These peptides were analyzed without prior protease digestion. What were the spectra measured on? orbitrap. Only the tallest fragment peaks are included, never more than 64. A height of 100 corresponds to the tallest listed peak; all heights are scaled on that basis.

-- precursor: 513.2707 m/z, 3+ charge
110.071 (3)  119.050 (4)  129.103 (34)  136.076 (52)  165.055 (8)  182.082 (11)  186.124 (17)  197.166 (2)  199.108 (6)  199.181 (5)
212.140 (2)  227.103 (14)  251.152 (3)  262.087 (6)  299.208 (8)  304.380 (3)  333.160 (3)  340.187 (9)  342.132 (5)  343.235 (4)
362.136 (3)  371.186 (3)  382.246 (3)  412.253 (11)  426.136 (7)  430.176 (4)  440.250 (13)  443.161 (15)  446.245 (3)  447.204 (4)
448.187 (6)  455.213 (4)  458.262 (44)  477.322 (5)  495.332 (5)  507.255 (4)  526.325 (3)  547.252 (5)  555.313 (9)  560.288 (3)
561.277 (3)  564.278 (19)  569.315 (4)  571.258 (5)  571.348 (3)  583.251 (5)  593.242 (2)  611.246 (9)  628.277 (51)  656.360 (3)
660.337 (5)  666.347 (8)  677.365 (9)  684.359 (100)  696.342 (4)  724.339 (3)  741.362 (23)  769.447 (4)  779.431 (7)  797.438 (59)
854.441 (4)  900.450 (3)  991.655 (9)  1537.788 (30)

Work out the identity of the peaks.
{"182.08": "y1", "443.16": "y3", "571.26": "y4", "628.28": "y5", "741.36": "y6", "371.19": "y6++", "854.44": "y7", "343.24": "b3", "458.26": "b4", "555.31": "b5", "684.36": "b6", "797.44": "b7", "426.14": "y3-NH3", "507.26": "y4-CH4SO", "564.28": "y5-CH4SO", "611.25": "y5-NH3", "677.37": "y6-CH4SO", "724.34": "y6-NH3", "696.34": "y12-H2O++", "212.14": "b2-H2O", "440.25": "b4-H2O", "666.35": "b6-H2O", "779.43": "b7-H2O", "656.36": "a6", "769.45": "a7", "1537.79": "p", "186.12": "internal GK", "199.11": "internal PE-CO", "227.10": "internal PE", "262.09": "internal M(ox)N", "299.21": "internal LGK", "333.16": "internal GKM(ox)", "340.19": "internal PEL", "342.13": "internal DPE", "446.25": "internal LGKM(ox)", "447.20": "internal GKM(ox)N", "455.21": "internal IDPE", "136.08": "imm Y"}

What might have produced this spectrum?
KTIDPELLGKM(ox)NY 99%

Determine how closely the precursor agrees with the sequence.
The deviation from the calculated m/z of 513.2692 is +2.9 ppm.

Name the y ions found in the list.
y1, y3, y4, y5, y6 and y7.